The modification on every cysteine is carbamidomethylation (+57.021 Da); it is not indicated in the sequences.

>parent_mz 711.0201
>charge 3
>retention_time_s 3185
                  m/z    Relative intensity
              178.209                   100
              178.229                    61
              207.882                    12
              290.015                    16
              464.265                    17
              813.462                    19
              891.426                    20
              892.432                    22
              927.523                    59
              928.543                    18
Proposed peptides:
  QAEMGTQEK(gg)SPGTSPLLSR | 0.60
Observed mass: 2130.038 Da
Fragment annotation: y9 at 927.523, y9 2+ at 464.265, y8-NH3 at 813.462

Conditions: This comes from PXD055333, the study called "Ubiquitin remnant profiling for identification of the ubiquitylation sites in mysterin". The sample under study is from Homo sapiens. Recorded for this sample: strain: HEK293T; material: cells; extract: K-ε-GG ubiquitin remnant peptide enrichment. Digestion: trypsin. Recorded with HCD fragmentation (instrument: Orbitrap Fusion Lumos).